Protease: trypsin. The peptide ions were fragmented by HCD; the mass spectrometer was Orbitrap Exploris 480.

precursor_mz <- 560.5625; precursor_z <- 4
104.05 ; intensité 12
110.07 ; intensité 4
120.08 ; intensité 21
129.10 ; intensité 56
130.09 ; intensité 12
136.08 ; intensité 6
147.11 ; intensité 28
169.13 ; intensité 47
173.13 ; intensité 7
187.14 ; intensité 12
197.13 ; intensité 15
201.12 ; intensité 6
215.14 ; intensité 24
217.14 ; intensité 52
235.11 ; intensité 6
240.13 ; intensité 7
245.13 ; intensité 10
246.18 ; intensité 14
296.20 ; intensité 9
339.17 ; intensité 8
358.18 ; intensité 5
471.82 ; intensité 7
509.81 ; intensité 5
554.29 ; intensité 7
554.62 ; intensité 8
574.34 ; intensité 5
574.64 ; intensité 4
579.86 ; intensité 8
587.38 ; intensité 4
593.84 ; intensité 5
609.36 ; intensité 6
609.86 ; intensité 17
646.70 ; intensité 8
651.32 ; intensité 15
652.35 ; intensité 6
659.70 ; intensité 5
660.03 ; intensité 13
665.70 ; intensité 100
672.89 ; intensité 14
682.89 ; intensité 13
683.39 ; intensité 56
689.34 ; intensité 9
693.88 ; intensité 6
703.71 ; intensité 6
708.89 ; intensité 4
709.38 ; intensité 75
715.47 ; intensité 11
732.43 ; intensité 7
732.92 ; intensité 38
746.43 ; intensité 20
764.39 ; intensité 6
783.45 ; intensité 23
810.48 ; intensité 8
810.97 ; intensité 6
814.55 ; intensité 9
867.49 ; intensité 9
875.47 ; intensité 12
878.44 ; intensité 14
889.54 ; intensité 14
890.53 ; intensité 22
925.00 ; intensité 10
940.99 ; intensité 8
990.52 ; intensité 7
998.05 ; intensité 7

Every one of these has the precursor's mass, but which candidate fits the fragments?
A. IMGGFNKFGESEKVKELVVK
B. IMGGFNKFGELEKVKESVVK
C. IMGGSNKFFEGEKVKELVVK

IMGGFNKFGESEKVKELVVK, candidate A. b and y ions matched: 17 for A, 13 for B and 12 for C.

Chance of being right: 99%
Annotation: 104.05 -> imm M, 120.08 -> imm F, 129.10 -> y1-H2O, 130.09 -> y1-NH3, 147.11 -> y1, 173.13 -> y3^2, 217.14 -> a2, 245.13 -> b2, 246.18 -> y2, 471.82 -> y8^2, 579.86 -> y10^2, 587.38 -> y5, 646.70 -> y17^3, 665.70 -> y18^3, 672.89 -> y12^2, 709.38 -> y19^3, 715.47 -> y6, 746.43 -> y13^2, 810.48 -> y14^2, 814.55 -> y7, 867.49 -> y15^2, 998.05 -> y18^2